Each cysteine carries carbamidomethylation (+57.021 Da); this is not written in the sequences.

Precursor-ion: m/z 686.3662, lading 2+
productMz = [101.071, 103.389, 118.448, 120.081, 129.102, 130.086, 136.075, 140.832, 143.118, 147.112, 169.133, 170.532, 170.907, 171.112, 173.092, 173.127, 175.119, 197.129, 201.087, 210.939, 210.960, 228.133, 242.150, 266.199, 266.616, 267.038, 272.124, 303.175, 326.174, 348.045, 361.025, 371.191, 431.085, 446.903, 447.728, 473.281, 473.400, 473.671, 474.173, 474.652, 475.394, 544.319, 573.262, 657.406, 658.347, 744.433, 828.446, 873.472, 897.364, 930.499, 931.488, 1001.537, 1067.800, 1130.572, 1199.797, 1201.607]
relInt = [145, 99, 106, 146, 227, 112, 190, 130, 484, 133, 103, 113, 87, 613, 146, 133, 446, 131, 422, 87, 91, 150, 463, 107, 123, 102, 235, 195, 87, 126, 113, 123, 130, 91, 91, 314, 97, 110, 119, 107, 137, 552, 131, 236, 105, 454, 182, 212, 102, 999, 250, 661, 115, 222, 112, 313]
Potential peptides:
1) AVAEAGESLAAVQR: 99%
Mass error: +1.8 ppm; Bonds covered: 11 of 13; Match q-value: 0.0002; Observed mass: 1370.718 Da
Fragment annotation: Imm-Q 101.071, a2 143.118, b2 171.112, internal AE-CO 173.092, y1 175.119, internal AE 201.087, internal VQ 228.133, b3 242.150, internal AEA 272.124, y2 303.175, b4 371.191, y4 473.281, y5 544.319, y6 657.406, y7 744.433, y8 873.472, y9 930.499, y10 1001.537, y11 1130.572, y12 1201.607

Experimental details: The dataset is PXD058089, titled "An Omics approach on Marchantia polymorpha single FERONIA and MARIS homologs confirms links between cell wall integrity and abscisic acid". The material is from Marchantia polymorpha. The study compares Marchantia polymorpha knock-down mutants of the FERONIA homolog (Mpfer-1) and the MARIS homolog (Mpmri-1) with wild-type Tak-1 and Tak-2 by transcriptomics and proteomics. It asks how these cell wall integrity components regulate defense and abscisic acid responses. Enzyme used for proteolysis: trypsin. MS/MS on Q Exactive Plus, fragmentation by HCD.